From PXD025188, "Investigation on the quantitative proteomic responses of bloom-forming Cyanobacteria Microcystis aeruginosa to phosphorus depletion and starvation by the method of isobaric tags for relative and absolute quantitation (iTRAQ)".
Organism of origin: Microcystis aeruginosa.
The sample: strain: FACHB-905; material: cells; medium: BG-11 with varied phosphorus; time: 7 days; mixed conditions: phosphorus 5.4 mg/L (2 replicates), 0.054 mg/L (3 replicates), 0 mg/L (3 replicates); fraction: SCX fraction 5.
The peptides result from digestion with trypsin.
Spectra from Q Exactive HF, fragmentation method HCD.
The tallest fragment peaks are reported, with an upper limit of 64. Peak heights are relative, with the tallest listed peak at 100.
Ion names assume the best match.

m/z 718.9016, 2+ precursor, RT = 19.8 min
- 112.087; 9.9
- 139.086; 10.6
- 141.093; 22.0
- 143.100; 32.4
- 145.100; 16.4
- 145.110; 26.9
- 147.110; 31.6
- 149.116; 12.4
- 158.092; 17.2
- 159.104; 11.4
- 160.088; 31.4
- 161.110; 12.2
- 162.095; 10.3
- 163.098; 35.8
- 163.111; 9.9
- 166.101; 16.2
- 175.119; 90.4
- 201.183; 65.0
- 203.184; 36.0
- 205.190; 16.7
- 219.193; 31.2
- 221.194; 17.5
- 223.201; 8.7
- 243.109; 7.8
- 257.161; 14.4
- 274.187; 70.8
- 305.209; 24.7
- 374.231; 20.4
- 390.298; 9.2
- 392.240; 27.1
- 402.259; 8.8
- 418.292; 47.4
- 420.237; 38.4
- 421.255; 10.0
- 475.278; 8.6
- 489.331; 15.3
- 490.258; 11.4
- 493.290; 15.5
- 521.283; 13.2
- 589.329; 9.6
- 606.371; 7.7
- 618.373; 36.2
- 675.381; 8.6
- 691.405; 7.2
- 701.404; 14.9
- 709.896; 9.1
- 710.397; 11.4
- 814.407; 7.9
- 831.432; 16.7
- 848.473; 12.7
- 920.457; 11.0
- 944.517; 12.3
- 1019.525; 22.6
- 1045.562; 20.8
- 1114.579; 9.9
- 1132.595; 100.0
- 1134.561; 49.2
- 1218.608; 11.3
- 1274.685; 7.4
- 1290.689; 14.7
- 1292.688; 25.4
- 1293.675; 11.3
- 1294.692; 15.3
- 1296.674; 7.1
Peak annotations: 112.087 is Imm-R-NH3, 158.092 is y1-NH3, 175.119 is y1, 257.161 is y2-NH3, 274.187 is y2, 392.240 is b1, 475.278 is b2-H2O, 490.258 is y4, 493.290 is b2, 589.329 is y5, 606.371 is b3, 709.896 is parent-H2O^2, 710.397 is parent-NH3^2, 814.407 is y7-NH3, 831.432 is y7, 848.473 is b5, 944.517 is y8, 1045.562 is y9
Interpretation: [+304.2054]-STLNQVSEVR, 99%
Modified residues: an iTRAQ 8-plex tag on the N-terminus; Elemental formula: C53[13C]7H105N18[15N]O21; Precursor mass error: -3.6 ppm; Share of listed intensity explained: 27%; From protein: ABC-transporter DevB family protein (MAE_21220, B0JFT9); Residues: 266-275; Measured neutral mass: 1435.789 Da